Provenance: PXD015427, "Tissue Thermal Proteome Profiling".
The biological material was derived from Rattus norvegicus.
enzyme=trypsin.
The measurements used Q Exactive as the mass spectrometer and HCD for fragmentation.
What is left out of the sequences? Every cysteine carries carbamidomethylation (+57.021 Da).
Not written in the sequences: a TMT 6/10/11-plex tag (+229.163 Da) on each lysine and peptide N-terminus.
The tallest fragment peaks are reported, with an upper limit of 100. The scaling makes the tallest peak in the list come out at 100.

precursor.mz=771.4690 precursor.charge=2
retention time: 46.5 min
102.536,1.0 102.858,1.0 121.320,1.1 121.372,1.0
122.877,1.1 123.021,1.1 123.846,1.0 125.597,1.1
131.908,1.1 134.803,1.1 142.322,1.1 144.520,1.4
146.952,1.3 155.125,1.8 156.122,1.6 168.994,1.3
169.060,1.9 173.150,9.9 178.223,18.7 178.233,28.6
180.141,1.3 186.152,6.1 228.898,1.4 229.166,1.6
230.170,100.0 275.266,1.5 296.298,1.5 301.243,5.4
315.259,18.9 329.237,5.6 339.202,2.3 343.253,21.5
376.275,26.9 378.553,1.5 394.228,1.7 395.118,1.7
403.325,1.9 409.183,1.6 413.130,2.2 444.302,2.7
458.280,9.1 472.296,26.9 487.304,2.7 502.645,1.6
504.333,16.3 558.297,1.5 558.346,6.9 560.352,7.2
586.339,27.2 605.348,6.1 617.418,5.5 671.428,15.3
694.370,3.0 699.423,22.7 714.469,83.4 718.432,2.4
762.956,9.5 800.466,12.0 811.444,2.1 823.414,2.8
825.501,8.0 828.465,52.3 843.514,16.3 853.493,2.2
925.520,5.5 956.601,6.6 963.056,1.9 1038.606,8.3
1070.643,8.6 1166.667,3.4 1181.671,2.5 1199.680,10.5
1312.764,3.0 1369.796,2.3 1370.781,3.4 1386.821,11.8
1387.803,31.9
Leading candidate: IENLEPLQK (0.99)
Modifications: only the fixed ones; Intensity explained: 72%; Bond coverage: 8 of 8; Protein: Dynein axonemal assembly factor 1 (Dnaaf1, Q6AYH9); Residues: 160-168
Fragment annotation:
m/z 230.170: tag ion
m/z 315.259: a1
m/z 339.202: int(PLQ)
m/z 343.253: b1
m/z 376.275: y1
m/z 444.302: a2
m/z 472.296: b2
m/z 487.304: y2-NH3
m/z 504.333: y2
m/z 558.346: a3
m/z 586.339: b3
m/z 617.418: y3
m/z 671.428: a4
m/z 699.423: b4
m/z 714.469: y4
m/z 762.956: precursor-NH3 2+
m/z 800.466: a5
m/z 811.444: b5-NH3
m/z 825.501: y5-H2O
m/z 828.465: b5
m/z 843.514: y5
m/z 925.520: b6
m/z 956.601: y6
m/z 1038.606: b7
m/z 1070.643: y7
m/z 1166.667: b8
m/z 1181.671: y8-H2O
m/z 1199.680: y8
Apparently also in the isolation window: VEFLECSAK/2 at m/z 770.93, with b2 458.280, b3 605.348, y4 694.370, b4 718.432, y5 823.414